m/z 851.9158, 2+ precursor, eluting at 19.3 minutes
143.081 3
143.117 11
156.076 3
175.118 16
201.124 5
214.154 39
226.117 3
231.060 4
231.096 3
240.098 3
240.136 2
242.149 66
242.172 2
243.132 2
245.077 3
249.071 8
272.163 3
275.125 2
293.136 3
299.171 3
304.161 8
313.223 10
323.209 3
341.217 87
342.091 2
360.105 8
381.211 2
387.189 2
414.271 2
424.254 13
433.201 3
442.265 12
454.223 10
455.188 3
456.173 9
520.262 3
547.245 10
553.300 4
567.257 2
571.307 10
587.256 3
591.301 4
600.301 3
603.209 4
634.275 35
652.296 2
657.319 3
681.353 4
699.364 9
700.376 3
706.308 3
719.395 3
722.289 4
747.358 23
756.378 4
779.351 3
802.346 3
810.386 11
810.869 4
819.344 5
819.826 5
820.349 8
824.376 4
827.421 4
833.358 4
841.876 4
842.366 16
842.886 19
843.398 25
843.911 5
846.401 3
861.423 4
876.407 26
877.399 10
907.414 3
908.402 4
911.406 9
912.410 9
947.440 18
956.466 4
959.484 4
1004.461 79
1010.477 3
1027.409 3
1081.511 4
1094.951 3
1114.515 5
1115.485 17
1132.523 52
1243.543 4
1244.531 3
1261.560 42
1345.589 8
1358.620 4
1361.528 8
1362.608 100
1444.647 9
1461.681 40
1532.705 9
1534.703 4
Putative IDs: {"[Acetyl]-KAVTEQGAELSNEER": "60%", "K[Acetyl]AVTEQGAELSNEER": "40%"}
Too few site-determining ions to place the modification firmly.
Annotation for the leading candidate: {"143.117": "a1", "175.118": "y1", "201.124": "internal VT", "214.154": "a2", "231.096": "internal TE", "242.149": "b2", "243.132": "internal EL", "304.161": "y2", "313.223": "a3", "323.209": "b3-H2O", "341.217": "b3", "414.271": "a4", "424.254": "b4-H2O", "433.201": "y3", "442.265": "b4", "547.245": "y4", "553.300": "b5-H2O", "571.307": "b5", "634.275": "y5", "681.353": "b6-H2O", "699.364": "b6", "747.358": "y6", "827.421": "b8", "843.398": "prec-NH3++", "876.407": "y7", "947.440": "y8", "956.466": "b9", "1004.461": "y9", "1114.515": "y10-H2O", "1115.485": "y10-NH3", "1132.523": "y10", "1243.543": "y11-H2O", "1244.531": "y11-NH3", "1261.560": "y11", "1345.589": "y12-NH3", "1362.608": "y12", "1444.647": "y13-NH3", "1461.681": "y13", "1532.705": "y14"}

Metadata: Origin (species): Homo sapiens. Sample conditions: run type: fraction series; strain: Jurkat; material: cell lysate; extract: ubiquitinated peptides (COFRADIC enrichment); method: Q Exactive. The fragments were produced by HCD.